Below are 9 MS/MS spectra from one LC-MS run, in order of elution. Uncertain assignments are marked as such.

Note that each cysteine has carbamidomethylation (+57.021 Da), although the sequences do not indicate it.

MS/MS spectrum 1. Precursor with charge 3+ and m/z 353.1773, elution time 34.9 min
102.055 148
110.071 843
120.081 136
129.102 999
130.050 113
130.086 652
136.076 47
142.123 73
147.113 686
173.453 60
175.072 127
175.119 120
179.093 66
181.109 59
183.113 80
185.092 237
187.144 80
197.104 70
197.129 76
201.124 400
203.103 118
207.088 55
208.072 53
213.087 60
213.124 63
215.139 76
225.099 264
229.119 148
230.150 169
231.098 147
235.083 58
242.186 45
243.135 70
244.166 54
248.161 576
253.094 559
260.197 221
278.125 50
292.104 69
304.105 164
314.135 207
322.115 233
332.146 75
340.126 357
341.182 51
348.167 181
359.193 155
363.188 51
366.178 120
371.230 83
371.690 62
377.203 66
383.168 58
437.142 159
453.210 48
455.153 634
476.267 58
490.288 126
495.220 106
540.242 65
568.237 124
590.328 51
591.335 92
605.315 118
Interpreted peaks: 129.102 y1-H2O+, 110.071 H immonium, 147.113 y1+, 130.086 y1-NH3+, 455.153 int DSHD, 248.161 y2+, 201.124 a2+, 340.126 int DSH, 322.115 int DSH-H2O, 230.150 y2-H2O+, 359.193 y3-H2O+, 102.055 E immonium, 229.119 b2+, 490.288 y4+, 568.237 b5+, 366.178 int HDL, 605.315 y5+, 495.220 int HDLE, 377.203 y3+, 540.242 a5+, 371.690 y6++, 453.210 b4+
Sequence: IDSHDLETK - 99%
Molecular formula: C44H72N12O18; Bonds covered: 7 of 8; Observed mass: 1056.510 Da

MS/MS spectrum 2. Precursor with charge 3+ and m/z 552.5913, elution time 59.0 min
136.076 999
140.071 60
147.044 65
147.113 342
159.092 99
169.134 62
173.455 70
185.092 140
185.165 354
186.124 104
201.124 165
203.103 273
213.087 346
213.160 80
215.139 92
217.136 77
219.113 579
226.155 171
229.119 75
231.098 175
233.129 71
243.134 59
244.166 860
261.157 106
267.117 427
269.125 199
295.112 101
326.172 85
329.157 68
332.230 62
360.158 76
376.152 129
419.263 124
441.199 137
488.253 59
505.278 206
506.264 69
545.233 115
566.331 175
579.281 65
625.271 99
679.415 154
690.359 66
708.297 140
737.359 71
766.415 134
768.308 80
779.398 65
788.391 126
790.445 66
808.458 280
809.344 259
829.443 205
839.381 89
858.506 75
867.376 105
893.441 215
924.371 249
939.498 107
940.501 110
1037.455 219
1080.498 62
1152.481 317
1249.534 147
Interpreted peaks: 136.076 Y immonium, 244.166 y2+, 147.113 y1+, 226.155 y2-H2O+, 441.199 int PDLD, 376.152 b3+, 788.391 y7+, 326.172 int PDL, 233.129 a2+, 329.157 int GRD
Sequence: YPDLDTYSEGRDPK - 90%
Molecular formula: C72H106N18O27; Bonds covered: 4 of 13; Observed mass: 1654.752 Da

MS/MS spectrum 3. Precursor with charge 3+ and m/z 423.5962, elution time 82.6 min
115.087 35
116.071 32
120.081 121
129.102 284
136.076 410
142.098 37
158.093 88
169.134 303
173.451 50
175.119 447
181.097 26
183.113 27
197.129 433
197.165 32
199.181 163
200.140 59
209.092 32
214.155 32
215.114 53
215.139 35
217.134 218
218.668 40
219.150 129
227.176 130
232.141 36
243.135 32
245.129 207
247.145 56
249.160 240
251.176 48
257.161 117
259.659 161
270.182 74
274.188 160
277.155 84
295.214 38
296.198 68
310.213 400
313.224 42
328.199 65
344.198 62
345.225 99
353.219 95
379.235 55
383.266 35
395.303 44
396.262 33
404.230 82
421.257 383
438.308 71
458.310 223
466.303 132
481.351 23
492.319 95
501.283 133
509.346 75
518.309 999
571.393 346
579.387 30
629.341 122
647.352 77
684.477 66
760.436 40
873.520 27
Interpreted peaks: 518.309 y4+, 175.119 y1+, 310.213 int PVL, 421.257 y3+, 259.659 y4++, 274.188 y2+, 501.283 y4-NH3+, 629.341 y5-H2O+, 120.081 F immonium, 257.161 y2-NH3+, 492.319 b5-NH3+, 158.093 y1-NH3+, 404.230 y3-NH3+, 647.352 y5+, 509.346 b5+, 438.308 int KPVL, 344.198 int PFV, 200.140 b2+, 379.235 b4-NH3+, 760.436 y6+, 396.262 b4+, 183.113 b2-NH3+, 873.520 y7+, 481.351 a5+
Sequence: AKPVLLEPFVR - 98%
Molecular formula: C61H101N15O14; Bonds covered: 8 of 10; Observed mass: 1267.767 Da
Probably mixed in: YLIIIGR/2 at m/z 424.27, with 232.141 y2+, 277.155 b2+, 345.225 y3+, 458.310 y4+, 571.393 y5+, 684.477 y6+

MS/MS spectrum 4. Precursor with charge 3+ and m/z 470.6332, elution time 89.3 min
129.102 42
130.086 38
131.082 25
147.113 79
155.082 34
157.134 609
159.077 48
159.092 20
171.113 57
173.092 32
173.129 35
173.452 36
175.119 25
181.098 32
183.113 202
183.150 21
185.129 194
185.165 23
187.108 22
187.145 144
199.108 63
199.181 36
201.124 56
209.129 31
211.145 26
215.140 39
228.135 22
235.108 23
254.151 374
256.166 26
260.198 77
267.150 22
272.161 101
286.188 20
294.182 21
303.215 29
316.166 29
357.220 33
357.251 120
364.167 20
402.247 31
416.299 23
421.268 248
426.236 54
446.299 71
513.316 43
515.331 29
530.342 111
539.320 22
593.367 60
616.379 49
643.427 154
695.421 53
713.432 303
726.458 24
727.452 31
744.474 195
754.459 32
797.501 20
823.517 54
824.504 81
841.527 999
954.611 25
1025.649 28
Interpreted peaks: 841.527 y7+, 157.134 a2+, 254.151 int LSA-H2O, 421.268 y7++, 183.113 int LS-H2O, 744.474 y6+, 185.129 b2+, 643.427 y5+, 187.145 int TI-CO, 530.342 y4+, 272.161 int LSA, 824.504 y7-NH3+, 147.113 y1+, 199.108 int PT, 171.113 int PT-CO, 201.124 int LS, 823.517 y7-H2O+, 426.236 int PTIN, 695.421 int PTINIR, 159.077 int SA, 513.316 y4-NH3+, 129.102 y1-H2O+, 215.140 int TI, 130.086 y1-NH3+, 173.129 int LS-CO, 181.098 int PT-H2O, 727.452 y6-NH3+, 303.215 y2+, 1025.649 y9+, 211.145 int IP, 131.082 int SA-CO, 954.611 y8+, 726.458 y6-H2O+, 416.299 y3+, 228.135 int IN, 539.320 int PTINI, 183.150 int IP-CO, 286.188 y2-NH3+
Sequence: ALLSAIPTINIRK - 98%
Molecular formula: C64H116N18O17; Bonds covered: 10 of 12; Observed mass: 1408.878 Da

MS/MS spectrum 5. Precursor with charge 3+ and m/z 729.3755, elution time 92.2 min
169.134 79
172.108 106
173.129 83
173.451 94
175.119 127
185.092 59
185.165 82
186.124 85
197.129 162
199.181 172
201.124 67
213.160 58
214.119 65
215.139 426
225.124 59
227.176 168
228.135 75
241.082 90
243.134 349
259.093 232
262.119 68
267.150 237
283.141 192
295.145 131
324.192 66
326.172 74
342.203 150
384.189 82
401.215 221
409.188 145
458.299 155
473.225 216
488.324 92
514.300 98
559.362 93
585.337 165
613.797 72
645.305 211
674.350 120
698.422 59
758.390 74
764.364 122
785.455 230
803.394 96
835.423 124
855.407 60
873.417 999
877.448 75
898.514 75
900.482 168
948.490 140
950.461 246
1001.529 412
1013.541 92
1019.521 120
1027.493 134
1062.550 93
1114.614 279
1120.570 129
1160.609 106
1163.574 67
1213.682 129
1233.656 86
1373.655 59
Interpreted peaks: 873.417 b7+, 259.093 y2-H2O+, 473.225 y4+, 645.305 b5+, 283.141 int PGQ, 1027.493 b9+, 488.324 int FIKV, 758.390 b6+, 326.172 int IDP, 613.797 b11++, 201.124 b3++, 855.407 b7-H2O+, 1373.655 b12+
Sequence: MIREDIDPGQAFIKVPVEE - 90%
Molecular formula: C97H156N24O31S; Bonds covered: 8 of 18; Observed mass: 2185.105 Da
Probably mixed in: FFNVFEGNNIEK/2 at m/z 729.36, with 295.145 b2+, 409.188 b3+, 674.350 y6+, 803.394 y7+, 950.461 y8+, 1163.574 y10+

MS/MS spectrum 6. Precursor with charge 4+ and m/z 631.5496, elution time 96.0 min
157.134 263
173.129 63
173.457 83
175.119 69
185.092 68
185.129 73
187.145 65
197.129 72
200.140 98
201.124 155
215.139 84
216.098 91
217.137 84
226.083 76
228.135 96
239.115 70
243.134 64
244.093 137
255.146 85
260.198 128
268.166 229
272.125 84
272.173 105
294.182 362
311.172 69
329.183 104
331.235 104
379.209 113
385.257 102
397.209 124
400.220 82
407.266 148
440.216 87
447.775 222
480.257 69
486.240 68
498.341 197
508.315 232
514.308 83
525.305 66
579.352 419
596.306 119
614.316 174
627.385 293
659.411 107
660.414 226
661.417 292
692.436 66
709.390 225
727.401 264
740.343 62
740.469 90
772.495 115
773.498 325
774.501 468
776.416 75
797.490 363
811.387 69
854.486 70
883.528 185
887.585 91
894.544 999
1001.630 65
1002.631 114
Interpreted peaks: 579.352 y5+, 294.182 y2+, 508.315 y4+, 407.266 y3+, 379.209 b3+, 480.257 b4+, 692.436 y6+, 740.343 b6+
Sequence: IQHTMEENM[Oxidation]DKVDEDIATLFK - 80%; IQHTM[Oxidation]EENMDKVDEDIATLFK - 5%
These differ only in where the modification sits.
Observed mass: 2522.169 Da

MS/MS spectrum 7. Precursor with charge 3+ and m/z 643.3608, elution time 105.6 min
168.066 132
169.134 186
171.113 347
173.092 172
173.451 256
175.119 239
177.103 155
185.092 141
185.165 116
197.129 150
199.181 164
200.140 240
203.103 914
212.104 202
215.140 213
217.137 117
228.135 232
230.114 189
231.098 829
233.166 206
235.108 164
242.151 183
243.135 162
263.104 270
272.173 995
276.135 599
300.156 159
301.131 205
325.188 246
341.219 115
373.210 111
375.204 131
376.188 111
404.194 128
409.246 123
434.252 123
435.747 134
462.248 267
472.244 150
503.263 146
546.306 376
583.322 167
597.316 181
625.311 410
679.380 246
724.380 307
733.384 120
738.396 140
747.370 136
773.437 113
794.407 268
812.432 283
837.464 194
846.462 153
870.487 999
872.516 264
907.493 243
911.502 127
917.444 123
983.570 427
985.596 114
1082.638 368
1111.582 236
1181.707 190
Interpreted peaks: 870.487 y7+, 203.103 a2+, 231.098 b2+, 276.135 int GAF, 983.570 y8+, 625.311 int PNIHY, 546.306 y4+, 1082.638 y9+, 724.380 int PNIHYV, 462.248 int PNIH, 325.188 int LPN, 1181.707 y10+, 242.151 int IGA, 300.156 int EIG, 472.244 b5+, 747.370 b7+, 435.747 y7++, 375.204 int FQV, 404.194 int GAFQ, 409.246 y3+, 773.437 y6+
Sequence: TEIGAFQVVLPNIHYVK - 99%
Molecular formula: C91H142N22O24; Bonds covered: 9 of 16; Observed mass: 1927.061 Da
Probably mixed in: TAGFLDVYIER/2 at m/z 642.33, with 173.092 b2+, 175.119 y1+, 230.114 b3+, 679.380 y5+, 794.407 y6+, 907.493 y7+, 1111.582 y9+

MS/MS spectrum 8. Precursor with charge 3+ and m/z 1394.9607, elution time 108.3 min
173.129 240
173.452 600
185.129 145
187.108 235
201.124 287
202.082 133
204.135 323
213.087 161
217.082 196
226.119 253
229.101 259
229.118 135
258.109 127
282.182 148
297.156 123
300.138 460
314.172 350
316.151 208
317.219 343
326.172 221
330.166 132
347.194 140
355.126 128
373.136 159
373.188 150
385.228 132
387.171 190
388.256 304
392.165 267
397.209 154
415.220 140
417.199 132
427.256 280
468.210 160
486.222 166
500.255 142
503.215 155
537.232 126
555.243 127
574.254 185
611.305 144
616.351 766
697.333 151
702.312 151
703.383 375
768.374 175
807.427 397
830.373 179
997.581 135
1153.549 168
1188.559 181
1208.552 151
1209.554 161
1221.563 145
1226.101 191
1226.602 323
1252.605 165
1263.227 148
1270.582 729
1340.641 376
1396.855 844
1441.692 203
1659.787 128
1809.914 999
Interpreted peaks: 616.351 y6+, 703.383 y7+, 317.219 y3+, 204.135 y2+, 388.256 y4+, 187.108 b2+, 397.209 b4-H2O+, 282.182 b3-H2O+, 415.220 b4+
Sequence: VSIDTSSLQYENDDIM[Oxidation]RPQFGEDYGIACCVSPMAIGK - 60%
Observed mass: 4181.860 Da

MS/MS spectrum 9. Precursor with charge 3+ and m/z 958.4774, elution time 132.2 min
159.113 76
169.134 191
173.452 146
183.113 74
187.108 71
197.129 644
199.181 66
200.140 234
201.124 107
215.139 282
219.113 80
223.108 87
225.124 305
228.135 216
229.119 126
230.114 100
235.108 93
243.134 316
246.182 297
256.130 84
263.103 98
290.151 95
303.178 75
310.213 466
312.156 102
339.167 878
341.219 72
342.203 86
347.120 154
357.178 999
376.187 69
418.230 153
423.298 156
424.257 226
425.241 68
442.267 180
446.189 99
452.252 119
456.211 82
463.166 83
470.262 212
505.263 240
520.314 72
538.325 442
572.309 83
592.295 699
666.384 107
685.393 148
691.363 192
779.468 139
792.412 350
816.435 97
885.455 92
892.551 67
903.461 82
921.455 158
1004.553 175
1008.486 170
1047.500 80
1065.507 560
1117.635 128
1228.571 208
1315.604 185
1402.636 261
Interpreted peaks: 357.178 b3+, 339.167 b3-H2O+, 592.295 y6+, 197.129 int PV, 1065.507 y11+, 310.213 int IPV, 538.325 int PVIID, 792.412 y8+, 243.134 b2+, 225.124 b2-H2O+, 246.182 y2+, 215.139 a2+, 1402.636 y14+, 505.263 y5+, 200.140 int LN-CO, 424.257 int NIPV, 228.135 int LN, 470.262 b4+, 1228.571 y12+, 691.363 y7+, 169.134 int PV-CO, 1315.604 y13+, 442.267 a4+, 1008.486 y10+, 921.455 y9+, 423.298 int IPVI, 347.120 int SSGD, 418.230 y4+, 685.393 int PVIIDF, 779.468 b7+, 229.119 int ID, 452.252 b4-H2O+, 201.124 int TV, 666.384 b6+, 263.103 int DF, 235.108 int DF-CO, 342.203 int IID, 1047.500 y11-H2O+, 159.113 int SV-CO, 183.113 int TV-H2O, 341.219 int LNI, 187.108 int SV, 376.187 int IDF, 892.551 b8+
Sequence: ELNIPVIIDFMSVSSYGSETVSSGDVK - 70%; EINIPVIIDFMSVSSYGSETVSSGDVK - 25%
The I/L forms fit the peaks equally well.
Observed mass: 2872.410 Da

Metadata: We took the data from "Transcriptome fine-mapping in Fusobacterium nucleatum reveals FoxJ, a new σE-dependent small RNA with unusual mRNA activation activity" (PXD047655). Sample from Fusobacterium nucleatum subsp. nucleatum ATCC 23726. The sample: strain: ATCC 23726; material: cells; genome: NZ_CP028109.1. For digestion, trypsin was used. Spectra were recorded on Orbitrap Fusion using HCD fragmentation.